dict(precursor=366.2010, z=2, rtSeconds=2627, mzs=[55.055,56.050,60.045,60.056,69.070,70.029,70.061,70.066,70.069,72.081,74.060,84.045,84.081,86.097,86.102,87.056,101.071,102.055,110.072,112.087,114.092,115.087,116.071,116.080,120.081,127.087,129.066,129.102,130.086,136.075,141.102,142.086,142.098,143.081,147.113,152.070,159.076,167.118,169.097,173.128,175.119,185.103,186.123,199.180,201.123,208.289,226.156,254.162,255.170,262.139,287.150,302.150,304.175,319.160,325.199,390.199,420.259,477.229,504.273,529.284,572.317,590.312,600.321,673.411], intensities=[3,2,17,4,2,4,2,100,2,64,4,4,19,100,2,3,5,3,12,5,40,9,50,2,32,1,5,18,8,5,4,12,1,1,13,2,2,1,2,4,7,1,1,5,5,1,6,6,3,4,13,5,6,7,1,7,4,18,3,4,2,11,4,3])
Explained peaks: y1 147.113, y2 262.139, y3 319.160, y4 390.199, y5 477.229, y6 590.312, b1 142.086, b2 255.170, y1-H2O 129.102, y1-NH3 130.086, y6-NH3(2+) 287.150, a1 114.092, int. AG-CO 101.071, int. AG 129.066, int. SA 159.076, int. LS-CO 173.128, int. LS 201.123, S immonium 60.045, V immonium 72.081, K-NH3 immonium 84.081, L/I immonium 86.097
Top candidate: (ac)-VLSAGDK - 99%
Elemental formula: C31H54N8O12
Theoretical neutral mass: 730.3861 Da
Precursor error: +1.8 ppm
Intensity explained: 54%
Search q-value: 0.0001
Observed mass: 730.387 Da

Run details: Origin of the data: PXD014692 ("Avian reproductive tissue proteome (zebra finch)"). The sample derives from Taeniopygia guttata. The sample: run type: fraction series; extract: RIPA buffer protein extract, SDS-PAGE in-gel tryptic digest. The protease here was trypsin. Acquisition details: instrument Q Exactive, fragmentation HCD.